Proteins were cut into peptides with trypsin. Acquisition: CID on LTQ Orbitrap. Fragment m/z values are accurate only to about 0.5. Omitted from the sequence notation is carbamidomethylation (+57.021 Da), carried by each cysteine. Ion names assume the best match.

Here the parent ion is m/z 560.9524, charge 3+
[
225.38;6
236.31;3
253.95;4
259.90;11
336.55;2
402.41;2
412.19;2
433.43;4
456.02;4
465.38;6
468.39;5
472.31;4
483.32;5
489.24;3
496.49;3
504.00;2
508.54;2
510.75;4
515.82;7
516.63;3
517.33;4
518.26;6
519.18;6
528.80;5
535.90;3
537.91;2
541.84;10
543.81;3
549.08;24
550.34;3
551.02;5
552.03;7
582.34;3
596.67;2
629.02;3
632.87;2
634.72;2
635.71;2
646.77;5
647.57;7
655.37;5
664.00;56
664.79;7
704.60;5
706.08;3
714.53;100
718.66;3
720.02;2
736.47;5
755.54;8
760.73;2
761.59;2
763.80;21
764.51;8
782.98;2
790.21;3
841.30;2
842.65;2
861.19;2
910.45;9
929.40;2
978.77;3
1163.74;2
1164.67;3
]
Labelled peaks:
518.26,y4
259.90,y4++
841.30,y7 +HAN(deam)
664.00,y12++
714.53,y13++ +T
763.80,y14++ +V
412.19,b5
489.24,b10++
1163.74,b12 +AN(deam)
582.34,b12++
910.45,y8-H2O
First choice: GPVTGNNISHAN(deam)NKTR
Assignment confidence: fairly confident, 90%
Close rivals: GPVTGNNISHANN(deam)KTR (doubtful, 5%)
Positional isomers that this scan does not fully resolve.
Mods: deamidation on N12; Molecular formula: C68H113N25O25; Share of listed intensity explained: 48%; Precursor neutral mass: 1679.835 Da; Order taken from the database: G1-P2, N6-S9, A11-N12, N13-R16